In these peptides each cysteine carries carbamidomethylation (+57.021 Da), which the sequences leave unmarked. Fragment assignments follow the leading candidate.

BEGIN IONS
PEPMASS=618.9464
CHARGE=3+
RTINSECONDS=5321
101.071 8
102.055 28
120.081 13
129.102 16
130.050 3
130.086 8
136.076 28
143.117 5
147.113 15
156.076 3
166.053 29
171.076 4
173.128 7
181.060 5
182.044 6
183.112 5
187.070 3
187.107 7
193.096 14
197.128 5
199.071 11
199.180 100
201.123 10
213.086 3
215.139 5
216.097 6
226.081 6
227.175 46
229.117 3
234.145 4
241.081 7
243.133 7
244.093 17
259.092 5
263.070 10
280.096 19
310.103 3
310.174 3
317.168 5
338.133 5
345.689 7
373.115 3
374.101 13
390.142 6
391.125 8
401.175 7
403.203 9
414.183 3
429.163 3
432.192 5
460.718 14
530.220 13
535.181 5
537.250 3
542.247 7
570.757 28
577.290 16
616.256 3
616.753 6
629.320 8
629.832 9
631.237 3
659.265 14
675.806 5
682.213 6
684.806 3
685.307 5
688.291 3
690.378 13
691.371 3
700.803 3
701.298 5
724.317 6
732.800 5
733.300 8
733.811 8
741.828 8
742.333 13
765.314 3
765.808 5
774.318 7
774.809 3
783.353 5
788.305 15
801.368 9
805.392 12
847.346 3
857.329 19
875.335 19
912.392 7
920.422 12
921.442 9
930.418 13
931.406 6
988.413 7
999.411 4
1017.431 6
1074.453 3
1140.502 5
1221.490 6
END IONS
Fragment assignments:
147.113 → y1
577.290 → y5
690.378 → y6
345.689 → y6++
805.392 → y7
403.203 → y7++
920.422 → y8
460.718 → y8++
542.247 → y9++
1140.502 → y10
570.757 → y10++
684.806 → y12++
741.828 → y13++
616.256 → b5
129.102 → y1-H2O
130.086 → y1-NH3
675.806 → y12-H2O++
102.055 → imm(E)
136.076 → imm(Y)
742.333 → y13++ isotope
Interpretation: (carb)-ESLNEVGYDDIGGCRK (confidence 99%)
Elemental formula: C75H119N23O30S | Theoretical neutral mass: 1853.8214 Da | Bond coverage: 10 of 15 | From protein: Transitional endoplasmic reticulum ATPase (VCP, P55072) | Protein positions: 196-211 | Observed mass: 1853.817 Da | Residues whose order the peaks leave open: E1-L3, G12-R15

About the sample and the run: The sample was sourced from Homo sapiens. Sample conditions: material: colorectal tissue, microdissected cells (FFPE); clinical group: adenoma. Precursors were fragmented using HCD.